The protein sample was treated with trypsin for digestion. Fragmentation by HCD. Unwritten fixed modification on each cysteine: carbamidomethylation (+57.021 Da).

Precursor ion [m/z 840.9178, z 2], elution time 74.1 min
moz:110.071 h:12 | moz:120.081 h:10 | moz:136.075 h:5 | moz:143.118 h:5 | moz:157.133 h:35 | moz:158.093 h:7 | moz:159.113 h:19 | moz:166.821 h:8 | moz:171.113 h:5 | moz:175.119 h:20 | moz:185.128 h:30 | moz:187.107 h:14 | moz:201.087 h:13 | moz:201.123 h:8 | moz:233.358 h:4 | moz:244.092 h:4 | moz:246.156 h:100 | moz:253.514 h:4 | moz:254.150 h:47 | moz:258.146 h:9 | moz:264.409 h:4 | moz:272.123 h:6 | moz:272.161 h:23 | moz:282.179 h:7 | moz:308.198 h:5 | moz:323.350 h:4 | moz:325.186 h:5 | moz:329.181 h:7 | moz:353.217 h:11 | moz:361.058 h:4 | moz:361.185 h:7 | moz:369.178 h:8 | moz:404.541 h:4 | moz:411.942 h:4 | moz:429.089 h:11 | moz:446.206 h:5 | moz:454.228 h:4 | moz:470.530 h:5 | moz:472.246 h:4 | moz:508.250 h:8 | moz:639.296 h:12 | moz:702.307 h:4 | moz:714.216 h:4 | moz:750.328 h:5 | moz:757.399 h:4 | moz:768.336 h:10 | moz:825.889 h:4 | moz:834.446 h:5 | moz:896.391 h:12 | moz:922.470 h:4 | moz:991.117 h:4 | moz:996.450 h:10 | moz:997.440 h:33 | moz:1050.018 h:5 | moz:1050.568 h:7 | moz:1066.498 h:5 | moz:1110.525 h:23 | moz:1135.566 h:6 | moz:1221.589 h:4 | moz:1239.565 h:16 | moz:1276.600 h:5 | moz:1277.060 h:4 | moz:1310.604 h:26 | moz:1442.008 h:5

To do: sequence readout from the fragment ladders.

From precursor m/z 840.9178 and charge 2+, the neutral mass comes to 1679.821 Da.

y ladder from the C-terminus, baseline water + proton = 19.018:
y1 175.119: +156.101 = R
y2 246.156: +71.037 = A
y3 361.185: +115.029 = D
y4 508.250: +147.065 = F
y5 639.296: +131.046 = M
y6 768.336: +129.040 = perhaps E
y7 896.391: +128.055 = Q
y8 997.440: +101.049 = T
y9 1110.525: +113.085 = L/I
y10 1239.565: +129.040 = E
y11 1310.604: +71.039 = A
Interval from the last y ion to the full peptide (MH+): 370.22 = an unresolved gap

b ions, from the N-terminus, starting at a proton (1.007):
b2 185.128: +184.121 = a gap consistent with A + L/I
b3 272.161: +87.033 = S

The complement of y 1310.604 lies 99.07 from b 272.161: V

Result: [184.121 Da]SVAELTQ[129.040 Da]MFDAR, incomplete where a mass is shown. L stands for leucine or isoleucine, which have the same mass.

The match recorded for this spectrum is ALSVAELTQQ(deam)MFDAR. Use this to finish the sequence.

AL accounts for the 184.121 gap (calc. 184.121).
Q(deam) accounts for the 129.040 gap (calc. 129.043).
Its calculated mass is 1679.819 Da, and the precursor gives 1679.821.

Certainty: 85%
Other possibilities: ALSVAELTQ(deam)QMFDAR - 10%
Peak labels (top candidate): {"imm. F": 120.08, "int VA-CO": 143.12, "a2": 157.13, "y1-NH3": 158.09, "int SV-CO": 159.11, "int VA": 171.11, "y1": 175.12, "b2": 185.13, "int SV": 187.11, "int AE": 201.09, "int LS": 201.12, "y2": 246.16, "b3-H2O": 254.15, "int SVA": 258.15, "b3": 272.16, "b4-H2O": 353.22, "y3": 361.19, "y4": 508.25, "y5": 639.30, "y6-H2O": 750.33, "y6": 768.34, "y7": 896.39, "y8": 997.44, "y9": 1110.53, "y10": 1239.57, "y11": 1310.60}